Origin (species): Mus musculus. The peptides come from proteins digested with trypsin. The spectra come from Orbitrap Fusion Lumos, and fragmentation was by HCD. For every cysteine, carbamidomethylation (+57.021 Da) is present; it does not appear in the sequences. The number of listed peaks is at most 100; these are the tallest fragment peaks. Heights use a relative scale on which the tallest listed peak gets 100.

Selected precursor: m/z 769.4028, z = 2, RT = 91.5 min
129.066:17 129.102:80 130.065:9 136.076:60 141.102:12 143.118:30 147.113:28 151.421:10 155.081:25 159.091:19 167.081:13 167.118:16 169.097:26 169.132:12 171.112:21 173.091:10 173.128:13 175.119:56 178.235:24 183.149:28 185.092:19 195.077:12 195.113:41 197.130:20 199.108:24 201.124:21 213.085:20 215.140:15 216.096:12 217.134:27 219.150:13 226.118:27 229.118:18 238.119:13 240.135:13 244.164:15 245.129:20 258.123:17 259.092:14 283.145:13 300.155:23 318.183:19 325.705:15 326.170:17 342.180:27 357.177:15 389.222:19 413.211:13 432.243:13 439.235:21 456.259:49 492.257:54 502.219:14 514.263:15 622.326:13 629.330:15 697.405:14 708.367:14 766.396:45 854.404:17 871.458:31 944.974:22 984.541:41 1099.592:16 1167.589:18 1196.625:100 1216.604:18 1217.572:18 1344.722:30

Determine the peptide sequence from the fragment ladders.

Since the precursor at m/z 769.4028 has charge 2+, its neutral mass is 1536.791 Da.

Reading from the C-terminal end, the y series starts at water plus a proton (19.018):
y1 175.119: +156.101 = R
y(n) 456.259: +281.140 = a gap (residues unknown)
y(n) 697.405: +241.146 = a gap, perhaps L/I + Q
y(n) 871.458: +174.053 = a mass that would fit S + S
y(n) 984.541: +113.083 = L/I
y(n) 1196.625: +212.084 = a gap, perhaps D + P
Final y -> MH+: 341.17 = a gap (residues unknown)

Stepping through the b ions from the N-terminus, beginning from a proton (1.007):
b2 195.113: +194.106 = a mass that would fit P + P
b3 342.180: +147.067 = F
b4 439.235: +97.055 = P

The complement of y 984.541 lies 115.03 from b 439.235: D

Combined: (194.106 Da)FPDL(174.053 Da)(241.146 Da)(281.140 Da)R. These steps give only the mass of each gap. Any L could be I.

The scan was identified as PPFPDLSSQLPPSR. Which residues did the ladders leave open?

- PP: calculated 194.106, observed 194.106
- SS: calculated 174.064, observed 174.053
- QL: calculated 241.143, observed 241.146
- PPS: calculated 281.138, observed 281.140
Calculated mass 1536.794 Da; observed 1536.791 Da.

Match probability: 0.99
Labelled peaks:
  167.12 a2
  175.12 y1
  195.11 b2
  245.13 y2-NH3
  326.17 int PDL
  342.18 b3
  439.24 b4
  456.26 y4
  697.41 y6
  871.46 y8
  984.54 y9
  1099.59 y10
  1196.63 y11